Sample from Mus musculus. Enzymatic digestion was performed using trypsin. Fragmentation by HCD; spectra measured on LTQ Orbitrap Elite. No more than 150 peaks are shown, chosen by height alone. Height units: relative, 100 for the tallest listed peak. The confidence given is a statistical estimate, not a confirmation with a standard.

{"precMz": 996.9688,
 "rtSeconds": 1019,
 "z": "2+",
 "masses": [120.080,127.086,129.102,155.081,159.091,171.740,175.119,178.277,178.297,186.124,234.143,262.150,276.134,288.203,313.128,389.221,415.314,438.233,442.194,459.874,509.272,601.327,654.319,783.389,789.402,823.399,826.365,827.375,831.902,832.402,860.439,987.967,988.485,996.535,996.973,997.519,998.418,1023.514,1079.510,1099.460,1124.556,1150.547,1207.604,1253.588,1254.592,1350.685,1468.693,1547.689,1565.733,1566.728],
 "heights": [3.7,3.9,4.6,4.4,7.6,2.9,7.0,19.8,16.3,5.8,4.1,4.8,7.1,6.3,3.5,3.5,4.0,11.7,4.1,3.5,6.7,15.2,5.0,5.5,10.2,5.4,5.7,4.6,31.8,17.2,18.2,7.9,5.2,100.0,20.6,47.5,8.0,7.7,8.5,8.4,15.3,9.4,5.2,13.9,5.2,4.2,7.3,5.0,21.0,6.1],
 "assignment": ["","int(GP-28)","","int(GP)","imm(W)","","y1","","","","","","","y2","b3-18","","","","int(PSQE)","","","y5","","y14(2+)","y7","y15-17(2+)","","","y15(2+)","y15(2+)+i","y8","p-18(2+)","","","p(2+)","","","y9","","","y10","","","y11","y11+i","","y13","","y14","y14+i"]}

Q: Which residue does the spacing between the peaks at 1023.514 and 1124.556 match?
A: The gap amounts to 101.042; the matching residue is threonine (T) at residue mass 101.048.

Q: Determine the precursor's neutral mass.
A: Applying (m/z − 1.00728) × 2 yields 1991.923 Da.

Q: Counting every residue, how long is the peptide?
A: The peptide has 18 residues.

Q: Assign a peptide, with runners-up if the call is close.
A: {"WSGPPSQETYASTPSEIR": 0.99}

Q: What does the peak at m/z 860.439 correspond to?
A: m/z 860.439 is labelled y8, which refers to the last 8 residues (ASTPSEIR), charge 1+.

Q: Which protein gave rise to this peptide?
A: WD repeat-containing protein 62 (Wdr62, Q3U3T8), residues 773 to 790.

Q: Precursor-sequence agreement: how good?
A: m/z calculated: 996.9685. Resulting error: +0.3 ppm.